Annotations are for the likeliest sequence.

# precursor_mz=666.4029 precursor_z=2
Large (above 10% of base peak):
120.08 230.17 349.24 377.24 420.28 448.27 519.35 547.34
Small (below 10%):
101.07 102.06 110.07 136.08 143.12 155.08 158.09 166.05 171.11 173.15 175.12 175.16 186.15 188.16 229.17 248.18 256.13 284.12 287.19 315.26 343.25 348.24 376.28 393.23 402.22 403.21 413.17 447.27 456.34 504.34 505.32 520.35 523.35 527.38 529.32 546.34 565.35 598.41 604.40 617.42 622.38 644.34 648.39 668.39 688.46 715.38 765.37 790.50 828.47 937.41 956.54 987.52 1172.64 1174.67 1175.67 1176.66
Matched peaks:
* 376.28 = y1 +K[TMT6plex]
* 504.34 = y2 +Q
* 617.42 = y3 +L
* 688.46 = y4 +A
* 287.19 = b1 +[TMT6plex]-G
* 529.32 = b3 +LE
* 644.34 = b4 +D
* 715.38 = b5 +A
* 828.47 = b6 +L
* 956.54 = b7 +Q
* 101.07 = immonium Q
* 102.06 = immonium E
* 230.17 = whole tag
Leading candidate: [TMT6plex]-GLEDALQK[TMT6plex] - medium, 80%
Precursor neutral mass: 1330.791 Da

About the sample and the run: Sample from Equus caballus. Conditions of this sample: material: saliva; mixed conditions: acute abdominal disease and healthy horses with pooled internal standard. The sample was digested using trypsin. Acquisition was done on Q Exactive Plus.